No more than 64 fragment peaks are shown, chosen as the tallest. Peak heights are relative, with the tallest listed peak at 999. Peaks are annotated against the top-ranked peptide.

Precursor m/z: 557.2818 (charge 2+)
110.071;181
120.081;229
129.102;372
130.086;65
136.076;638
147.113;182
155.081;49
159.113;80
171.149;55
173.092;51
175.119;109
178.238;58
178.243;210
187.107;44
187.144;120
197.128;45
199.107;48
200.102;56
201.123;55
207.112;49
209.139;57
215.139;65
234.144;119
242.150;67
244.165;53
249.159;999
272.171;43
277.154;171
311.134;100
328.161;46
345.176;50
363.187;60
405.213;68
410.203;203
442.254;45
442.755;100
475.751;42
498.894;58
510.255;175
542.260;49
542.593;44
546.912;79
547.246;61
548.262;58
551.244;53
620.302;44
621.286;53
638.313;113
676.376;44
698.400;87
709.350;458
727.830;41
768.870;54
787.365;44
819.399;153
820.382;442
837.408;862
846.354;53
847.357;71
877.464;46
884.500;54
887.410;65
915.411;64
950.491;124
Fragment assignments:
- 147.113: y1+ +K
- 234.144: y2+ +S
- 363.187: y3+ +E
- 510.255: y4+ +F
- 638.313: y5+ +Q
- 709.350: y6+ +A
- 837.408: y7+ +Q
- 950.491: y8+ +I
- 475.751: y8++
- 277.154: b2+ +YI
- 405.213: b3+ +Q
- 129.102: y1-H2O+
- 130.086: y1-NH3+
- 345.176: y3-H2O+
- 620.302: y5-H2O+
- 621.286: y5-NH3+
- 819.399: y7-H2O+
- 820.382: y7-NH3+
- 410.203: y7-H2O++
- 249.159: a2+
- 200.102: internal-QA
- 242.150: internal-IQ
- 328.161: internal-QAQ
- 120.081: imm(F)
- 136.076: imm(Y)
Ranking:
- YIQAQFESK (prob. 99%)
Chemical formula: C51H76N12O16
Error: -1.1 ppm
Intensity explained: 69%
Bond coverage: 8 of 8
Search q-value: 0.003

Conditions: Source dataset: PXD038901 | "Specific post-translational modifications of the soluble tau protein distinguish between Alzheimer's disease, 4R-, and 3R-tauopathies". Material from Homo sapiens was analysed. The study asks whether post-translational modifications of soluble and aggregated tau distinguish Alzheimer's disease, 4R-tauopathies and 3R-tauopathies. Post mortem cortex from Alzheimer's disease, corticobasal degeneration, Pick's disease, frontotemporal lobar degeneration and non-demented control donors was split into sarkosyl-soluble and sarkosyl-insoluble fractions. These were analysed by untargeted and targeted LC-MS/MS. Experimental condition: material: post mortem brain cortex. Proteins were digested with trypsin. Data were collected with HCD fragmentation on Orbitrap Fusion Lumos.